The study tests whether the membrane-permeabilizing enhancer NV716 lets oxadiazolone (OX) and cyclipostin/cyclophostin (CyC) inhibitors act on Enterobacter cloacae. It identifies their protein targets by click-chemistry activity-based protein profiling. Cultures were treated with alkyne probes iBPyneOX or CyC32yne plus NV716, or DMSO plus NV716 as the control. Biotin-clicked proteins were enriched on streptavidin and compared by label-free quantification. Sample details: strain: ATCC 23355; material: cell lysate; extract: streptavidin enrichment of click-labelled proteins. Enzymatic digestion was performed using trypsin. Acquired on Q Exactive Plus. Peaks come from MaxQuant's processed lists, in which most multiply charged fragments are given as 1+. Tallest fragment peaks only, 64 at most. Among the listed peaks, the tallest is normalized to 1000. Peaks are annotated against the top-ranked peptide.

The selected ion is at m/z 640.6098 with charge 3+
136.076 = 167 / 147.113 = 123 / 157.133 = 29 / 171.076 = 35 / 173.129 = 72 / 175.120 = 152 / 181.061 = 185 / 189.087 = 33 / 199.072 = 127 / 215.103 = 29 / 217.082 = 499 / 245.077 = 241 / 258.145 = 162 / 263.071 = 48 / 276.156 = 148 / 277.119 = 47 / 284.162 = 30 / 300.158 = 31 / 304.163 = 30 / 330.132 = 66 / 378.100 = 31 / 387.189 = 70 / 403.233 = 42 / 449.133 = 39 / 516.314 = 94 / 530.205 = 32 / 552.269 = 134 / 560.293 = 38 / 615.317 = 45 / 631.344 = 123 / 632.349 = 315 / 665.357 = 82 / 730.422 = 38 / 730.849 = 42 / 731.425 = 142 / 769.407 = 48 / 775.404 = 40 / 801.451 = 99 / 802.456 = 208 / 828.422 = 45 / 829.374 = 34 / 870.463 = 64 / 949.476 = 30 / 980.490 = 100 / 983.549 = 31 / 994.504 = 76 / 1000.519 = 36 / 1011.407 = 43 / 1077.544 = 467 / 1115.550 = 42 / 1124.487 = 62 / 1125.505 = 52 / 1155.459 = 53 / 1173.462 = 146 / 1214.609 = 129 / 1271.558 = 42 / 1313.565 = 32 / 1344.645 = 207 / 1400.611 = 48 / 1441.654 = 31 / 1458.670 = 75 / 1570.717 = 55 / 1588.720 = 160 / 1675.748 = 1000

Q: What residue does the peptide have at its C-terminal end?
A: Lysine, symbol K.

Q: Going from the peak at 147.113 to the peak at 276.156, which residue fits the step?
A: A gap of 129.043 fits glutamate (E), residue mass 129.043.

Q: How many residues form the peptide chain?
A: The peptide has 16 residues.

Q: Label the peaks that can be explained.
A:
147.113	y1 +K
276.156	y2 +E
552.269	y4 +FE
665.357	y5 +L
828.422	y6 +Y
615.317	y10^2+
1344.645	y11 +D
1588.720	y13 +ED
1675.748	y14 +S
245.077	b2 +DE
258.145	y2-H2O
387.189	y3-H2O
1441.654	y12-H2O
1570.717	y13-H2O
829.374	y14-H2O^2+
217.082	a2
171.076	TS-H2O internal
189.087	TS internal
277.119	FE internal
136.076	immonium Y

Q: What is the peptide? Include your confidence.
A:
#1 DESEDDRGTSYLFEEK	very strong, 99%

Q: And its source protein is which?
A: Formate dehydrogenase subunit alpha (fdhF, A0A7H8UAY9), residues 532 to 547.

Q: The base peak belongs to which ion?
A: For m/z 1675.748, the assignment is y14: the last 14 residues (SEDDRGTSYLFEEK), charge 1+.

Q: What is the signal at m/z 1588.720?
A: The identity of the m/z 1588.720 peak is y13: the last 13 residues (EDDRGTSYLFEEK), charge 1+.